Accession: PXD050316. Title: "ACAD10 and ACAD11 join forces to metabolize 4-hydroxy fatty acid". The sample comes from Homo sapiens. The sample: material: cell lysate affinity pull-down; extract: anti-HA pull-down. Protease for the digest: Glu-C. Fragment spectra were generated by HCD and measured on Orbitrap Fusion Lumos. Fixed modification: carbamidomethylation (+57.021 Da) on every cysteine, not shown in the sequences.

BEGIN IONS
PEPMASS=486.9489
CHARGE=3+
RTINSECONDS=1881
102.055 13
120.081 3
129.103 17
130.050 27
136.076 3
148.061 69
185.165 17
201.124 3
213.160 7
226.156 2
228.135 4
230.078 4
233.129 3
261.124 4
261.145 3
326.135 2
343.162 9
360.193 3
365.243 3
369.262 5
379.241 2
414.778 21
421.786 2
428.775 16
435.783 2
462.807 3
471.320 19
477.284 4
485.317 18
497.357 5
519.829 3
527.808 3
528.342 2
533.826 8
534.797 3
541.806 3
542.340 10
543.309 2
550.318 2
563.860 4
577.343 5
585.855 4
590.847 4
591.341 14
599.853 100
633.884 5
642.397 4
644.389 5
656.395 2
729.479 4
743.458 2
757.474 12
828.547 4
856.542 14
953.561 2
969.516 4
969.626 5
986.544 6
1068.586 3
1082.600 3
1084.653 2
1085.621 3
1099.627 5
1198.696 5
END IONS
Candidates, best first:
- LVRKPYVLNDLE, high, 99%
Mods: none
Chemical formula: C67H111N17O19
Precursor mass error: +0.4 ppm
Share of listed intensity explained: 72%
Bonds covered: 9 of 11
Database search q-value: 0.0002
Species: Homo sapiens
Precursor neutral mass: 1457.825 Da
Peak annotations: 599.85 (b_10^2), 148.06 (y_1), 130.05 (y_1-H2O), 485.32 (b_8^2), 185.17 (a_2), 428.78 (b_7^2), 591.34 (b_10-NH3^2), 856.54 (b_7), 102.06 (imm(E)), 757.47 (b_6), 542.34 (b_9^2), 343.16 (internal LND), 533.83 (b_9-NH3^2), 213.16 (b_2), 497.36 (b_4), 1198.70 (b_10), 369.26 (b_3), 969.63 (b_8), 228.14 (internal LN), 828.55 (a_7), 729.48 (a_6), 590.85 (b_10-H2O^2), 261.12 (internal PY), 230.08 (internal ND), 233.13 (internal PY-CO), 261.15 (y_2), 136.08 (imm(Y)), 360.19 (internal PYV), 226.16 (internal KP), 656.40 (b_11^2), 379.24 (b_6^2)